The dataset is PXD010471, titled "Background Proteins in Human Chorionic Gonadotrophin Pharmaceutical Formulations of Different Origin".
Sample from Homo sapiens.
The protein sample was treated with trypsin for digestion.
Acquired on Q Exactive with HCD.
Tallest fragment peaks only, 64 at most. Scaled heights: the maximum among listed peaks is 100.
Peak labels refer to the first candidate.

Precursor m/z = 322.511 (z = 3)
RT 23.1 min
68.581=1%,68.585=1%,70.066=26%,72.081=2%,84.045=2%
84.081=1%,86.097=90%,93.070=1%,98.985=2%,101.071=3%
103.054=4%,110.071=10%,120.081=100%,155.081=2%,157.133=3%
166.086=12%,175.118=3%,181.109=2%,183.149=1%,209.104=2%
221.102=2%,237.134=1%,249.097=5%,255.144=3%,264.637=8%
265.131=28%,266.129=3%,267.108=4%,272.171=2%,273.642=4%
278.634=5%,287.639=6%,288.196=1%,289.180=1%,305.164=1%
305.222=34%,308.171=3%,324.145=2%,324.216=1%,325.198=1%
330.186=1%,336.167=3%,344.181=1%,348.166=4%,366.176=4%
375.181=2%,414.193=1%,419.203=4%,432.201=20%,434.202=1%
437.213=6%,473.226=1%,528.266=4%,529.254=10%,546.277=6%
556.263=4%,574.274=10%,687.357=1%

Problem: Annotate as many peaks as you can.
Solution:
| m/z | ion |
|---|---|
| 166.086 | y1 +F |
| 267.108 | b2 +EH |
| 366.176 | b3 +V |
| 437.213 | b4 +A |
| 574.274 | b5 +H |
| 287.639 | b5++ |
| 687.357 | b6 +L |
| 344.181 | b6++ |
| 249.097 | b2-H2O |
| 348.166 | b3-H2O |
| 419.203 | b4-H2O |
| 556.263 | b5-H2O |
| 278.634 | b5-H2O++ |
| 546.277 | a5 |
| 181.109 | internal AH-CO |
| 209.104 | internal AH |
| 237.134 | internal HV |
| 308.171 | internal HVA |
| 72.081 | V immonium |
| 84.045 | E-H2O immonium |
| 86.097 | L/I immonium |
| 110.071 | H immonium |
| 120.081 | F immonium |

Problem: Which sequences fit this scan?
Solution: {"EHVAHLLF": 0.99}

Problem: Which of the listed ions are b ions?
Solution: b2, b3, b4, b5 and b6.

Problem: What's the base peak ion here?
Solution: m/z 120.081 is assigned as F immonium, that is, the immonium ion of phenylalanine.

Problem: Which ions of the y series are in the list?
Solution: y1.

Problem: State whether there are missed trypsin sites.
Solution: It has none.